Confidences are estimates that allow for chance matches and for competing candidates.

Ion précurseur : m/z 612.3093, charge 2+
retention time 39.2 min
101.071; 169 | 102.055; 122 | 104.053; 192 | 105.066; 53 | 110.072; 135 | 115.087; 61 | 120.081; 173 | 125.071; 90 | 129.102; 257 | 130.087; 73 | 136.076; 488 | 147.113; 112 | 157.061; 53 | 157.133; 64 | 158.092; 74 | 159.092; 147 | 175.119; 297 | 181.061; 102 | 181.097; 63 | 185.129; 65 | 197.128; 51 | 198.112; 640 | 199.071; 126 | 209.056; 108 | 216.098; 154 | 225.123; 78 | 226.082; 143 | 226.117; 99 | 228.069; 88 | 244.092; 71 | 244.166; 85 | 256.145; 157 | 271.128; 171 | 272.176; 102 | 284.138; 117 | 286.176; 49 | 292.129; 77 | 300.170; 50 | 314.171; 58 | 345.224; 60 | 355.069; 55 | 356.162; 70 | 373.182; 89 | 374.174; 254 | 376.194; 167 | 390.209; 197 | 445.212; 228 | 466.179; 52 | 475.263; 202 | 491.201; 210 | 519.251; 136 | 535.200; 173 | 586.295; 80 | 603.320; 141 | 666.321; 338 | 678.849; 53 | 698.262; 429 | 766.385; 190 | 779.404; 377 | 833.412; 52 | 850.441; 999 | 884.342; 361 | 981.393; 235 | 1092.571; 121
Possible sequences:
1) MK[Glutaryl]ALFESQR	good
Modifications: glutarylation on K2
Precursor mass error: +2.0 ppm
Share of listed intensity explained: 37%
Cleavages seen: 7 of 8
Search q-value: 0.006
Source protein: Protein Spindly (SPDL1, Q96EA4)
Protein's organism: Homo sapiens
Observed mass: 1222.604 Da
Identified fragments:
  175.119 y1
  390.209 y3
  519.251 y4
  666.321 y5
  779.404 y6
  850.441 y7
  1092.571 y8
  374.174 b2
  445.212 b3
  158.092 y1-NH3
  373.182 y3-NH3
  833.412 y7-NH3
  356.162 b2-H2O
  101.071 immonium Q
  102.055 immonium E
  104.053 immonium M
  120.081 immonium F

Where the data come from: Origin (species): Homo sapiens. Sample details: material: cells; health: clear cell renal cell carcinoma; treatment: anti-HIF2A pull-down. Proteins were proteolysed with trypsin. The instrument in this experiment was Q Exactive; ions were fragmented by HCD.